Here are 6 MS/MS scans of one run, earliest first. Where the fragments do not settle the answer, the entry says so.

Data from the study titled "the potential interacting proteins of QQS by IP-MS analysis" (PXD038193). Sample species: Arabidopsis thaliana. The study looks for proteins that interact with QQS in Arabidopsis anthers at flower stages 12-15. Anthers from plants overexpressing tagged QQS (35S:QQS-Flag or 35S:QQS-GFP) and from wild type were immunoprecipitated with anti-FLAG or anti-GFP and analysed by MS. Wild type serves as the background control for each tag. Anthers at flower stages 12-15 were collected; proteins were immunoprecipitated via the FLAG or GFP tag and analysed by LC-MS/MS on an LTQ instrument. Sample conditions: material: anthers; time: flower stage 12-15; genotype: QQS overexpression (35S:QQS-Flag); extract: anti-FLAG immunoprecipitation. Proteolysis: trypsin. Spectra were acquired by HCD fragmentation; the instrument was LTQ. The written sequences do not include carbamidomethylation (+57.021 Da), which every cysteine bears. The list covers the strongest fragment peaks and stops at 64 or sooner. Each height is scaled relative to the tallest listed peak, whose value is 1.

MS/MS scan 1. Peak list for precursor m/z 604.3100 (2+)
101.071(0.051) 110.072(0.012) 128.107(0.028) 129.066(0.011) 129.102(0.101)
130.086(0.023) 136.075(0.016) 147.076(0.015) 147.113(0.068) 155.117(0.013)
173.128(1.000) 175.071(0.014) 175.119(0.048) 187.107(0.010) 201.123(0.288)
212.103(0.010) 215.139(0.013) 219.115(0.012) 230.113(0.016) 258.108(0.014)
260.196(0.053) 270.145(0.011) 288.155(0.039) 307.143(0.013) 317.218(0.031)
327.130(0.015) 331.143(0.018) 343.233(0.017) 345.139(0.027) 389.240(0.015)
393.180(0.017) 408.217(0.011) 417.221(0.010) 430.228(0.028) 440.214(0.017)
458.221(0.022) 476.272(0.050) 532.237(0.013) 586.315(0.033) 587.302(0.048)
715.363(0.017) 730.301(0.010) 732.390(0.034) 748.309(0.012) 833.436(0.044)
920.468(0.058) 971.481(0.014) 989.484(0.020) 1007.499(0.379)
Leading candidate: TVSSTQQSELK
Confidence in the match: 99%
Ion assignments:
* 101.071 = immonium Q
* 129.102 = y1-18
* 130.086 = y1-17
* 147.076 = internal SS-28
* 147.113 = y1
* 173.128 = a2
* 175.071 = internal SS
* 187.107 = internal VS
* 201.123 = b2
* 212.103 = internal TQ-18
* 230.113 = internal TQ
* 260.196 = y2
* 270.145 = b3-18
* 288.155 = b3
* 327.130 = internal QSE-18
* 345.139 = internal QSE
* 389.240 = y3
* 408.217 = y7-18^2
* 417.221 = y7^2
* 458.221 = b5-18
* 476.272 = y4
* 586.315 = y5-18
* 587.302 = y5-17
* 715.363 = y6-17
* 732.390 = y6
* 833.436 = y7
* 920.468 = y8
* 989.484 = y9-18
* 1007.499 = y9

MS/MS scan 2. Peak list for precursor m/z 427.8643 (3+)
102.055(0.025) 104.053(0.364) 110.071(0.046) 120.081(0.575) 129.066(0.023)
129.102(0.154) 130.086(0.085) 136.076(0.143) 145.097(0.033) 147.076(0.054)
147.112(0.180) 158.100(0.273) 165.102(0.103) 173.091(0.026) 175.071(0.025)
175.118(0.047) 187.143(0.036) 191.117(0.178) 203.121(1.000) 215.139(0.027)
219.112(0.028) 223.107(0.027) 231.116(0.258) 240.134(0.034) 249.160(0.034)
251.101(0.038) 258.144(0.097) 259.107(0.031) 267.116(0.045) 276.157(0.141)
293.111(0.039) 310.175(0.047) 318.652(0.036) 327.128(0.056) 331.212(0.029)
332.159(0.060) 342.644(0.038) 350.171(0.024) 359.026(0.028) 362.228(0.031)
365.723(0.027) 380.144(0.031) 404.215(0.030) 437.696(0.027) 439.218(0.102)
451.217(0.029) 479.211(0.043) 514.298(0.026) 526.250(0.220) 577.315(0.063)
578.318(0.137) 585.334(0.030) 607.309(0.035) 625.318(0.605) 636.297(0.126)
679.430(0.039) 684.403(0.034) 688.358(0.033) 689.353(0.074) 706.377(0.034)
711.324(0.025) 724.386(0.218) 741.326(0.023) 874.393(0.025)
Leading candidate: unassigned

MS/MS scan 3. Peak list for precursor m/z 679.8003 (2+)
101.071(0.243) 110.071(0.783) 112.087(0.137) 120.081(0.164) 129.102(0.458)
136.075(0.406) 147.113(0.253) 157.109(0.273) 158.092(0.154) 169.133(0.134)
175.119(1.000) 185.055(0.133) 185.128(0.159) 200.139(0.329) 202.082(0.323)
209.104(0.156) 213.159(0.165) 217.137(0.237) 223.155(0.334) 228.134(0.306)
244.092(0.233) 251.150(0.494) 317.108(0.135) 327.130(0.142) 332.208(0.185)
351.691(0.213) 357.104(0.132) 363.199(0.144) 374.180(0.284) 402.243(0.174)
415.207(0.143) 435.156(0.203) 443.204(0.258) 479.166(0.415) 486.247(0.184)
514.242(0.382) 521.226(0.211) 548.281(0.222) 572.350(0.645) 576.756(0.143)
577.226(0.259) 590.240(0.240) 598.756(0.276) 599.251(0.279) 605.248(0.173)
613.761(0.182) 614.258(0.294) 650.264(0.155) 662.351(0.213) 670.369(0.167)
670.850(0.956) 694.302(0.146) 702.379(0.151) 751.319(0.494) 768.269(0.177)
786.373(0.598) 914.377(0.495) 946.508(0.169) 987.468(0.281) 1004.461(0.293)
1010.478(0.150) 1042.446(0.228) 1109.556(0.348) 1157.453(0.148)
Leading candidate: unidentified

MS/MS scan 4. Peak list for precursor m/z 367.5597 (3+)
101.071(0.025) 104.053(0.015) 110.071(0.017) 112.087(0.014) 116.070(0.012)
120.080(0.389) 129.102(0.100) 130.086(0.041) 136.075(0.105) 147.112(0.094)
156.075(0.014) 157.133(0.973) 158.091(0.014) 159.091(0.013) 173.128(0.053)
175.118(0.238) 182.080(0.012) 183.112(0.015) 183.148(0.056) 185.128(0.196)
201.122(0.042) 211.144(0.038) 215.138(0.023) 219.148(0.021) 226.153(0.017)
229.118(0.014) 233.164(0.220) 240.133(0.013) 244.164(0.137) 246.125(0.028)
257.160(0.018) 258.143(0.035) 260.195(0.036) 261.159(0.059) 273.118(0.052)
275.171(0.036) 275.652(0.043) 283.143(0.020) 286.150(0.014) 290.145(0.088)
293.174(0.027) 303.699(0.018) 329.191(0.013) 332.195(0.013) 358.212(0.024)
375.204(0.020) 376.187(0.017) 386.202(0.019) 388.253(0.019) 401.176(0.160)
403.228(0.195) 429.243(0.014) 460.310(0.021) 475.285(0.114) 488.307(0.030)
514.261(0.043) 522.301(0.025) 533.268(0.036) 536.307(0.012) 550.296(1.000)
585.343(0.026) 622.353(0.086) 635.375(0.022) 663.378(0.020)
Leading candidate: ISGVGTVLINK
Confidence in the match: 45%
Ion assignments:
* 129.102 = y1-18
* 130.086 = y1-17
* 147.112 = y1
* 173.128 = a2
* 183.112 = b2-18
* 201.122 = b2
* 240.133 = b3-18
* 244.164 = y4^2
* 258.143 = b3

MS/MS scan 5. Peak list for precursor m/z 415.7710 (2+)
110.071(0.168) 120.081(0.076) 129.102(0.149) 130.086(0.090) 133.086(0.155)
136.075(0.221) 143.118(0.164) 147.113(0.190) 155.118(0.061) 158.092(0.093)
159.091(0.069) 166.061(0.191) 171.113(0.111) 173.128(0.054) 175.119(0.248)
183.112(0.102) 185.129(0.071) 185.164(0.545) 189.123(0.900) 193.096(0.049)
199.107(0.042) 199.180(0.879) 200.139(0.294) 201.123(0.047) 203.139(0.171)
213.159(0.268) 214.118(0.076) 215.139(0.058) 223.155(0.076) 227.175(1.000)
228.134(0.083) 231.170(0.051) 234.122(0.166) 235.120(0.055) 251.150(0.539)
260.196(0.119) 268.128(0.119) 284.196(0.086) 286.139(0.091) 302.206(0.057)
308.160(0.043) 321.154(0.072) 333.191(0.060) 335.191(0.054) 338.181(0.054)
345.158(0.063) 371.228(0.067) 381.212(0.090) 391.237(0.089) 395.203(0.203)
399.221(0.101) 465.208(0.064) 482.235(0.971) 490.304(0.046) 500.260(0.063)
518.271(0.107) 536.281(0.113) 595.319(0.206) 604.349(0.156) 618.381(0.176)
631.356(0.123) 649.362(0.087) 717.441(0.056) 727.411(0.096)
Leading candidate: LVGILTSK
Confidence in the match: 35%
Ion assignments:
* 129.102 = y1-18
* 130.086 = y1-17
* 147.113 = y1
* 185.164 = a2
* 213.159 = b2
* 335.191 = y3
* 618.381 = y6

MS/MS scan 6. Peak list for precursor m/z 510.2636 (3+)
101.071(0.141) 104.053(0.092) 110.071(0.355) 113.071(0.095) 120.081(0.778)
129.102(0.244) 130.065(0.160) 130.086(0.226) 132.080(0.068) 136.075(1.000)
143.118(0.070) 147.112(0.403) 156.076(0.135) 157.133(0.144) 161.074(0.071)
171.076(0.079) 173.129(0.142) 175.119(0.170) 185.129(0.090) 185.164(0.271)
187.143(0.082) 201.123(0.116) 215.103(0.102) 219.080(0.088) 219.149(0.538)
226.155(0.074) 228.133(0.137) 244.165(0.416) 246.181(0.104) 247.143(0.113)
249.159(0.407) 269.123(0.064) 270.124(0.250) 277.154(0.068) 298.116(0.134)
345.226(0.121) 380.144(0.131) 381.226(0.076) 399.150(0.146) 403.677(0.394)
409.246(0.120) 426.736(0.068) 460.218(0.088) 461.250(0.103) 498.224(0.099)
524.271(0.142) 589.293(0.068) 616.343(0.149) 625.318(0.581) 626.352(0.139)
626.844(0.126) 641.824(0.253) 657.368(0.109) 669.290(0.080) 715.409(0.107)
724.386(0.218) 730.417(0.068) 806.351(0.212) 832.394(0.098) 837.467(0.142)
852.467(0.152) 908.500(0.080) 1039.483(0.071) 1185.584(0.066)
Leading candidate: unknown